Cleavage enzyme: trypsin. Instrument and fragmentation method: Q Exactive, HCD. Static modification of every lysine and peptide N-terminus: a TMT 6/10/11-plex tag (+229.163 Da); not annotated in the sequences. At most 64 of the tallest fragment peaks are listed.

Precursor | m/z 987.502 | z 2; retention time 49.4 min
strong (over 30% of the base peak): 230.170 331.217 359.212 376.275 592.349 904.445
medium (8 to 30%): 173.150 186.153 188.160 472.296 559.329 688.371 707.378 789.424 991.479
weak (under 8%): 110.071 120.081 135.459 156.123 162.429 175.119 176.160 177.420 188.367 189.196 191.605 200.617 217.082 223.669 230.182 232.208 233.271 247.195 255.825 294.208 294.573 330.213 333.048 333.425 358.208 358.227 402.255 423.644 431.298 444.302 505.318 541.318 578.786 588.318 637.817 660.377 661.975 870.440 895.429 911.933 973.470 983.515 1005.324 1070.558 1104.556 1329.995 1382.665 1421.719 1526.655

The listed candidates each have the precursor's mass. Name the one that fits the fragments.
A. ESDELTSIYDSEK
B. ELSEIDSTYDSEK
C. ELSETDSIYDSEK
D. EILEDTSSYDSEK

Select C (ELSETDSIYDSEK).

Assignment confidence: 99%
Fragment ions: 230.170 intact tag, 359.212 b1, 904.445 b6, 592.349 y3, 331.217 a1, 376.275 y1, 472.296 b2, 688.371 b4, 991.479 b7, 559.329 b3, 789.424 b5, 707.378 y4, 660.377 a4, 870.440 y5, 217.082 int. SE, 444.302 a2, 1070.558 y7, 973.470 b7-H2O, 505.318 y2, 983.515 y6, 1104.556 b8, 541.318 b3-H2O